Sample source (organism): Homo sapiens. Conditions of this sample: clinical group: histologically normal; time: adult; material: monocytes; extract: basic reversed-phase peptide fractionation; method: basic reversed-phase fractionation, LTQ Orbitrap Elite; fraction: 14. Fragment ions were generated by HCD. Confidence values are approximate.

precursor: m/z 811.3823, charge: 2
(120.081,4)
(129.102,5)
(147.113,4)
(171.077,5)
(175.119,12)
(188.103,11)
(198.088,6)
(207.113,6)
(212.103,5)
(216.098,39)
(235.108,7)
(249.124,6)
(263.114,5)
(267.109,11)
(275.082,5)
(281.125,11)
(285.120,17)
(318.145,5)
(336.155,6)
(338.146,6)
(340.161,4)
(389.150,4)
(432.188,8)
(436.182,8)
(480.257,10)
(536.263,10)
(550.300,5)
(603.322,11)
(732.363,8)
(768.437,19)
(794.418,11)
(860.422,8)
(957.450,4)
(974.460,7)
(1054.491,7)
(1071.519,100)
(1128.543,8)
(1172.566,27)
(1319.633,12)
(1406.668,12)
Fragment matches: [(120.081, "imm F"), (175.119, "y1"), (188.103, "a2"), (198.088, "b2-H2O"), (207.113, "int SF-CO"), (212.103, "int PN"), (216.098, "b2"), (235.108, "int SF"), (249.124, "int FT"), (285.120, "b3-H2O"), (318.145, "int TSF-H2O"), (336.155, "int TSF"), (340.161, "int PNQ"), (432.188, "b4-H2O"), (536.263, "y9²⁺"), (603.322, "y5"), (732.363, "y6"), (860.422, "y7"), (974.460, "y8"), (1054.491, "y9-NH3"), (1071.519, "y9"), (1172.566, "y10"), (1319.633, "y11"), (1406.668, "y12")]
Peptide: NTSFTPNQETQAQR, confident, 99%
Modifications: none | Chemical formula: C66H104N22O26 | Backbone bonds with an ion: 9 of 13 | From protein: Myeloid cell nuclear differentiation antigen (MNDA, P41218) | Residues: 185-198 | Species: Homo sapiens | Order taken from the database: N1-T2, T10-Q13